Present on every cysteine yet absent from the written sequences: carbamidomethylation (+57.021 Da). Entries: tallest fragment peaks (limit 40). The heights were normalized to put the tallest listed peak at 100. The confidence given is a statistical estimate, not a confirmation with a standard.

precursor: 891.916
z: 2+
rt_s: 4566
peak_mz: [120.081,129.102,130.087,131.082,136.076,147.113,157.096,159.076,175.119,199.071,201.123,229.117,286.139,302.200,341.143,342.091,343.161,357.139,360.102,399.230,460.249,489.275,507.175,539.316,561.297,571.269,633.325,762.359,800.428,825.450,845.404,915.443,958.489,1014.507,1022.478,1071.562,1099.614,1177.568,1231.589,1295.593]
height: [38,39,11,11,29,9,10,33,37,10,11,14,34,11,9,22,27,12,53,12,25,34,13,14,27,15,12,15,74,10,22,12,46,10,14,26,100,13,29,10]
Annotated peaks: 131.082 a_2 | 159.076 b_2 | 175.119 y_1 | 357.139 b_4-H2O | 633.325 y_5 | 762.359 y_6 | 845.404 y_7-CH4SO | 1022.478 y_8 | 1071.562 y_9-CH4SO | 1231.589 y_10-CH4SO | 1295.593 y_10
Shortlist:
#1 SATDLCILM[Oxidation]EEVTER - very likely, 90%
PTMs: oxidation on M9; Formula: C72H123N19O29S2; Monoisotopic mass: 1781.8176 Da; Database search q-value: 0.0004; Source protein: Uncharacterized protein (PTTT1_LOCUS9368, A0A8J9X410); Protein's organism: Phaeodactylum tricornutum; Neutral mass: 1781.817 Da; Residues the ladder does not order: S1-A2, T3-L5, C6-I7, L8-M9, E11-E14

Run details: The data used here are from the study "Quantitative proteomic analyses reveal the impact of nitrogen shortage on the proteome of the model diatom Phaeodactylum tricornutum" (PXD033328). The material is from Phaeodactylum tricornutum. Sample details: strain: Pt1 CCMP2561; material: cells; time: 7 days. Digestion of the proteins employed trypsin. Which instrument and fragmentation? Q Exactive HF and HCD.